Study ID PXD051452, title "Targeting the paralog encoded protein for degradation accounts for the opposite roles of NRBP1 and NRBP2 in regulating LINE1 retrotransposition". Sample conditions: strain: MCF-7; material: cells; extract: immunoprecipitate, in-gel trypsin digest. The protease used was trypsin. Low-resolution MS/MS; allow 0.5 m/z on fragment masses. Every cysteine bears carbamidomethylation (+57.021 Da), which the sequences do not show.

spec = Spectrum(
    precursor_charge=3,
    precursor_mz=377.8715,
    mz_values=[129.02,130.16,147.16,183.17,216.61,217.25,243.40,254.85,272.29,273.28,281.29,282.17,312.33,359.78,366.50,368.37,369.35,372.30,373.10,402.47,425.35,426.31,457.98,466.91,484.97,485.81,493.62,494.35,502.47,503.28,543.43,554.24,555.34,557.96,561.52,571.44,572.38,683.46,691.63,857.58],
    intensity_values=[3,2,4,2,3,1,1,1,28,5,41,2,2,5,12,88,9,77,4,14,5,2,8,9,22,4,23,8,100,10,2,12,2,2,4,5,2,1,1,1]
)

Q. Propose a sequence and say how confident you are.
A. KAELEEREK (99%)

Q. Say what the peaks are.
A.
y1: 147.16
y4: 561.52
y4 2+: 281.29
y6 2+: 402.47
y7 2+: 466.91
y8 2+: 502.47
b5: 571.44
y4-H2O 2+: 272.29
y7-H2O 2+: 457.98
b3-NH3: 312.33
b4-NH3: 425.35
b8 2+ or y8-H2O 2+: 493.62
prec-H2O 3+: 372.30
b5 13C: 572.38